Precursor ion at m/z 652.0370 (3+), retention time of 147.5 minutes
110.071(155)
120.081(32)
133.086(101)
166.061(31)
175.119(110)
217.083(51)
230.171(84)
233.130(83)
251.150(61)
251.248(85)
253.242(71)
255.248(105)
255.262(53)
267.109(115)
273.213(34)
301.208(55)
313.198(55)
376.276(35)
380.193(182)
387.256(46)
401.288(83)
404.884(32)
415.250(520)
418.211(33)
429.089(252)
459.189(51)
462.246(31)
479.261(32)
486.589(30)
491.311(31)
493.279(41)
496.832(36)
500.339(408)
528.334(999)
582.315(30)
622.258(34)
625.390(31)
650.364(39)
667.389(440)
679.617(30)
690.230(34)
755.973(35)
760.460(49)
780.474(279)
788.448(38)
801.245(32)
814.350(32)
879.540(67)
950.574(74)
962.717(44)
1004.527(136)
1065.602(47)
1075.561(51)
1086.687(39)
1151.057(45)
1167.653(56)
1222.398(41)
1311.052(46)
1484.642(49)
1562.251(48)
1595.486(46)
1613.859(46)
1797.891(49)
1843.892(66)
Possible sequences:
  (+229.16)-ANLPYTDAVIHEILR (prob. 99%)
Chemical formula: C86[13C]4H145N22[15N]O25
Precursor mass error: +0.3 ppm
Bond coverage: 12 of 14
Protein: Cytochrome P450 2J6-like (A0A3Q2FF88)
Position in protein: 356-370
Observed mass: 1953.089 Da
Peak labels:
110.071(155) (Imm-H)
120.081(32) (n/a)
133.086(101) (n/a)
166.061(31) (n/a)
175.119(110) (y1)
217.083(51) (int(TD))
230.171(84) (cleaved tag)
233.130(83) (n/a)
251.150(61) (int(IH))
251.248(85) (n/a)
253.242(71) (n/a)
255.248(105) (n/a)
255.262(53) (n/a)
267.109(115) (int(HE))
273.213(34) (a1)
301.208(55) (b1)
313.198(55) (n/a)
376.276(35) (n/a)
380.193(182) (int(IHE))
387.256(46) (a2)
401.288(83) (y3)
404.884(32) (n/a)
415.250(520) (b2)
418.211(33) (n/a)
429.089(252) (n/a)
459.189(51) (n/a)
462.246(31) (n/a)
479.261(32) (int(VIHE))
486.589(30) (n/a)
491.311(31) (n/a)
493.279(41) (int(IHEI))
496.832(36) (n/a)
500.339(408) (a3)
528.334(999) (b3)
582.315(30) (n/a)
622.258(34) (n/a)
625.390(31) (b4)
650.364(39) (y5-NH3)
667.389(440) (y5)
679.617(30) (n/a)
690.230(34) (n/a)
755.973(35) (n/a)
760.460(49) (a5)
780.474(279) (y6)
788.448(38) (b5)
801.245(32) (n/a)
814.350(32) (n/a)
879.540(67) (y7)
950.574(74) (y8)
962.717(44) (n/a)
1004.527(136) (b7)
1065.602(47) (y9)
1075.561(51) (b8)
1086.687(39) (n/a)
1151.057(45) (n/a)
1167.653(56) (n/a)
1222.398(41) (n/a)
1311.052(46) (n/a)
1484.642(49) (n/a)
1562.251(48) (n/a)
1595.486(46) (n/a)
1613.859(46) (n/a)
1797.891(49) (n/a)
1843.892(66) (n/a)

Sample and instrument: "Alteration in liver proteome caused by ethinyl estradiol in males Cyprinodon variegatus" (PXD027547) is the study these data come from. Derived from Cyprinodon variegatus. Sample details: run type: fraction series; material: liver; sex: male; TMT mix: 5 ethinyl estradiol 100 ng/L pools and 5 solvent control (DMSO) pools; time: 7 days exposure. Proteins were subjected to digestion with trypsin. The instrument used was LTQ Orbitrap Elite.